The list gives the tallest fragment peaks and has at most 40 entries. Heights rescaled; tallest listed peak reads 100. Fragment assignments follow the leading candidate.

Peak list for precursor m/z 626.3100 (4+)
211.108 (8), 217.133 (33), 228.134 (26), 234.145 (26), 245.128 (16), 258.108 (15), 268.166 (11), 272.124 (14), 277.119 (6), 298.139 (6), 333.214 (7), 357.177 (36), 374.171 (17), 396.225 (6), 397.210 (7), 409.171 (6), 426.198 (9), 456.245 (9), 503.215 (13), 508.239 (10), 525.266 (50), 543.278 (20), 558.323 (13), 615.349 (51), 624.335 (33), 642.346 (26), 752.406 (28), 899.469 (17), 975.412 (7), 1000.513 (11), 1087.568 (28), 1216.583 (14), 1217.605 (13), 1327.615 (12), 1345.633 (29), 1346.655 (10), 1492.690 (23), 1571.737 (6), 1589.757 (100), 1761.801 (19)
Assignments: 234.145 (y2) | 333.214 (y3) | 558.323 (y5) | 615.349 (y6) | 752.406 (y7) | 899.469 (y8) | 1000.513 (y9) | 1087.568 (y10) | 1216.583 (y11) | 1345.633 (y12) | 1492.690 (y13) | 1589.757 (y14) | 1761.801 (y16) | 228.134 (b2) | 357.177 (b3) | 456.245 (b4) | 543.278 (b5) | 642.346 (b6) | 1327.615 (y12-H2O) | 1571.737 (y14-H2O) | 211.108 (b2-NH3) | 525.266 (b5-H2O) | 624.335 (b6-H2O) | 217.133 (int. PF-CO) | 245.128 (int. PF) | 258.108 (int. QE) | 272.124 (int. VGD) | 277.119 (int. FE) | 374.171 (int. PFE) | 503.215 (int. PFEE)
Rank 1: VQEVSVVGDPFEESTFHGPQVSK
Assignment confidence: secure, 99%
Runners-up: n/a
PTMs: none; Formula: C111H168N28O38; Precursor error: +1.4 ppm; Source protein: aldehyde dehydrogenase (NAD(+)) (SMACR_06449, A0A8S8ZH80); Taxon: Sordaria macrospora; Observed mass: 2501.211 Da

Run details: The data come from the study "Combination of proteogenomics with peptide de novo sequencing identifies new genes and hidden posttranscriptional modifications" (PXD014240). Organism of origin: Sordaria macrospora. The sample: strain: R19027 (wild type); genotype: wild type; genome: PRJNA391581; material: mycelium; time: 7 days; medium: BMM liquid medium; method: trypsin digestion, pH 8. Digestion was done with trypsin.